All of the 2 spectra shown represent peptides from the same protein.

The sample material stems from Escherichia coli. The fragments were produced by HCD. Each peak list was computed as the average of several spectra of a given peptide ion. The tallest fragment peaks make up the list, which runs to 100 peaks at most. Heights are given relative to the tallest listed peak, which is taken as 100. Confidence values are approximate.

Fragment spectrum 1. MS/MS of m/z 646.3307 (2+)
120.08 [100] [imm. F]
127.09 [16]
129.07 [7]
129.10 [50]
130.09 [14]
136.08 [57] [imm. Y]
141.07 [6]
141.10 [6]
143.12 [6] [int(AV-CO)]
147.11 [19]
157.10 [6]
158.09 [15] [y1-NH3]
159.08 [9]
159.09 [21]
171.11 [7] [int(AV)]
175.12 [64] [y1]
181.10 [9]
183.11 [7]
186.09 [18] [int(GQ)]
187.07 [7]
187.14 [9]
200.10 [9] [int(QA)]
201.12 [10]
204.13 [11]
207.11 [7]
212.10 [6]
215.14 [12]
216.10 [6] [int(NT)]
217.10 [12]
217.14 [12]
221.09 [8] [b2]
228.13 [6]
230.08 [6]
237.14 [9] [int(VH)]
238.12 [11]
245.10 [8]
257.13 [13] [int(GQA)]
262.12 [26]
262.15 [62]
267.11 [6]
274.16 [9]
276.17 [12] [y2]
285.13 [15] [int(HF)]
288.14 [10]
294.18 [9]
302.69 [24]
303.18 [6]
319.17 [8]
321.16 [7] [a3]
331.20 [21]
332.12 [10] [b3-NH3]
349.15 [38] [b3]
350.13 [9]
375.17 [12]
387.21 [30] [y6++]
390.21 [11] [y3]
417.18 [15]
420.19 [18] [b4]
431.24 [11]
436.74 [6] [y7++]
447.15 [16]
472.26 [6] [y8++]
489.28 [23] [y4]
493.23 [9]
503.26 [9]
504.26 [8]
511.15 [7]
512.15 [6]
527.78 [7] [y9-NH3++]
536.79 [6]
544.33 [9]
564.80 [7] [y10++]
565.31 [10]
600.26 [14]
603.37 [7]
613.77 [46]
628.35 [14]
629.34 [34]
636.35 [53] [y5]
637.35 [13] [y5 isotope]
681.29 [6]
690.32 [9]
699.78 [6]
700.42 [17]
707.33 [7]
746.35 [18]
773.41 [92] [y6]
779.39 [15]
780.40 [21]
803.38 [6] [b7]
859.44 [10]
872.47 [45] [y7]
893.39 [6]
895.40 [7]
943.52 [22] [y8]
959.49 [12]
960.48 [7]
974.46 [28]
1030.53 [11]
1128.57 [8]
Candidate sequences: {"YGQAVHFVNTR": "99%"}

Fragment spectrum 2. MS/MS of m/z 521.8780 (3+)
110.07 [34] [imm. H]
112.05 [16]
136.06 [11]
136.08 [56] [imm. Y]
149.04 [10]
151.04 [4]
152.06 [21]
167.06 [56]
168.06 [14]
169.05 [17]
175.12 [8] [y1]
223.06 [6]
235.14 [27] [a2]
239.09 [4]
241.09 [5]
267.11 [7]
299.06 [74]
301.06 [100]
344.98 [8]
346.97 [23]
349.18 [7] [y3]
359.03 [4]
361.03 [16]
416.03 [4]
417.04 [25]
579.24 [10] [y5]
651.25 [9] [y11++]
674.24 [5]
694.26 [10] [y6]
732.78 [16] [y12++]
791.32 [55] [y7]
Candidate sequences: {"VYEDEHPN[+0.9840]DDSSR": "99%"}

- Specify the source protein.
  LPS-assembly protein LptD (lptD, P31554).

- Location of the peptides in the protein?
  VYEDEHPNDDSSR (297-309), YGQAVHFVNTR (411-421).

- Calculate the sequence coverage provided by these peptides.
  24 of the 784 residues, or 3%.